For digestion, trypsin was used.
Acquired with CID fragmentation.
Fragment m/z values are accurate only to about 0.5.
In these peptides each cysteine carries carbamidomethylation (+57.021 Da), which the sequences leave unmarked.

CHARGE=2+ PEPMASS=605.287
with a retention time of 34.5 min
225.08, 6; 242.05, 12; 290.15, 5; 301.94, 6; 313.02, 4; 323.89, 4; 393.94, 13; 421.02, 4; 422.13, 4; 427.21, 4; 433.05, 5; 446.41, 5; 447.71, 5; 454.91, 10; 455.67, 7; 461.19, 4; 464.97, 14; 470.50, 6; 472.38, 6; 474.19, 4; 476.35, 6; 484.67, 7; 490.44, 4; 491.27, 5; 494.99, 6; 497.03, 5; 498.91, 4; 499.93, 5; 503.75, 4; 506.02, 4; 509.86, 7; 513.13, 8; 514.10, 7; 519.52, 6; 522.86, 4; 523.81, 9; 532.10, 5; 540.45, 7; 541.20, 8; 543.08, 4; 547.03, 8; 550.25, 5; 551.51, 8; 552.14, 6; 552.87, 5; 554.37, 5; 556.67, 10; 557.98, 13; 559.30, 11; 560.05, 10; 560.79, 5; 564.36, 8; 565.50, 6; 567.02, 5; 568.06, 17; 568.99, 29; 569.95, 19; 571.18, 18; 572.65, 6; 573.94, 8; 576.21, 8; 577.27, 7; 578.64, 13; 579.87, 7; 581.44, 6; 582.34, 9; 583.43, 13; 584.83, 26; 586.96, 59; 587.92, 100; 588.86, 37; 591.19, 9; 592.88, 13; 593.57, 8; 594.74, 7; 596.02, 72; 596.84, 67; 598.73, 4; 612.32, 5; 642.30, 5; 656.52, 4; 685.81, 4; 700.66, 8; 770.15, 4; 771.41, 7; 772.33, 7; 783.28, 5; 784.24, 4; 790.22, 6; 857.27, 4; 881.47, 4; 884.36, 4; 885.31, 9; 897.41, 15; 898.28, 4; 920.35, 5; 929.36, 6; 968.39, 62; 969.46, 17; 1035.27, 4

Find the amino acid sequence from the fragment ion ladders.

The neutral mass calculated from the precursor m/z 605.287 and charge 2+ is 1208.559 Da.

y fragments, read from the C-terminus, starting with one water and one proton (19.018):
y2 290.15: +271.13 = a mass that would fit D + R
y3 421.02: +130.87 = M
y4 568.06: +147.04 = F
y6 783.28: +215.22 = a mass that would fit K/Q + S, or N + T
y7 897.41: +114.13 = N
y8 968.39: +70.98 = A
Whole peptide (MH+) minus the last y ion: 241.18 = a mass that would fit K/Q + L/I

Starting from a proton (1.007), the b series reads from the N-terminus:
b2 242.05: +241.04 = a mass that would fit K/Q + L/I
b3 313.02: +70.97 = A
b4 427.21: +114.19 = N
b6 642.30: +215.09 = a mass that would fit K/Q + S, or N + T
b8 920.35: +278.05 = a mass that would fit D + Y, or F + M, or M + M(+15.99)
b9 1035.27: +114.92 = D
Final b -> MH+ less water: 156.29 = R

Combined: [241.04]AN[215.09]FMDR. These steps give only the mass of each gap.

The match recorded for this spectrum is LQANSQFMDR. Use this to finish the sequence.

241.04 = LQ (calculated 241.143)
215.09 = SQ (calculated 215.091)
Whole peptide: calculated 1208.561 Da, measured 1208.559.

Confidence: almost certain
What each peak is: 290.15 (y(2)), 421.02 (y(3)), 568.06 (y(4)), 783.28 (y(6)), 897.41 (y(7)), 968.39 (y(8)), 242.05 (b(2)), 313.02 (b(3)), 427.21 (b(4)), 642.30 (b(6)), 920.35 (b(8)), 1035.27 (b(9)), 225.08 (b(2)-NH3), 771.41 (b(7)-H2O), 596.02 (precursor-H2O²⁺), 898.28 (y(7)+i), 969.46 (y(8)+i)